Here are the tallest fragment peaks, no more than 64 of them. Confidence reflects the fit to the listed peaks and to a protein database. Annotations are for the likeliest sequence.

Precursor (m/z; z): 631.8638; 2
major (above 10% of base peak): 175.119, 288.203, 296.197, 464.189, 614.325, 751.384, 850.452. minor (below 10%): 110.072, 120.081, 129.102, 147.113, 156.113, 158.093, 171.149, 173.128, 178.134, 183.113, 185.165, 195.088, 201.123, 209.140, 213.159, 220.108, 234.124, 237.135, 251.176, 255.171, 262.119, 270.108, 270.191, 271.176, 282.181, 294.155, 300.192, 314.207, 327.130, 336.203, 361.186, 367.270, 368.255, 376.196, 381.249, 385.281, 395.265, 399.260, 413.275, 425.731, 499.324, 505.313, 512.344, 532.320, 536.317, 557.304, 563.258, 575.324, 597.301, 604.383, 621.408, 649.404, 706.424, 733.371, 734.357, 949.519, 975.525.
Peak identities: 175.12 -> y1 | 288.20 -> y2 | 557.30 -> y5 | 614.33 -> y6 | 751.38 -> y7 | 376.20 -> y7++ | 850.45 -> y8 | 425.73 -> y8++ | 949.52 -> y9 | 575.32 -> y11++ | 201.12 -> b2 | 314.21 -> b3 | 413.28 -> b4 | 512.34 -> b5 | 649.40 -> b6 | 706.42 -> b7 | 975.53 -> b10 | 158.09 -> y1-NH3 | 270.19 -> y2-H2O | 271.18 -> y2-NH3 | 597.30 -> y6-NH3 | 733.37 -> y7-H2O | 734.36 -> y7-NH3 | 183.11 -> b2-H2O | 296.20 -> b3-H2O | 395.27 -> b4-H2O | 173.13 -> a2 | 385.28 -> a4 | 621.41 -> a6 | 185.17 -> int LV-CO | 195.09 -> int HG | 209.14 -> int VH-CO | 213.16 -> int LV | 237.14 -> int VH | 270.11 -> int PGD | 282.18 -> int SLV-H2O | 294.16 -> int VHG | 300.19 -> int SLV | 327.13 -> int GPGD | 336.20 -> int VVH | 399.26 -> int SLVV | 110.07 -> imm. H
Rank 1: LSLVVHGPGDLR
Estimated probability: 99%
Mods: none
Calculated mass: 1261.7143 Da
Error: -1.0 ppm
Matched intensity: 87%
Backbone bonds with an ion: 9 of 11
Source protein: Sorbitol dehydrogenase (SORD, Q00796)

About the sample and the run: The sample derives from Homo sapiens. For these spectra the fragmentation method was HCD.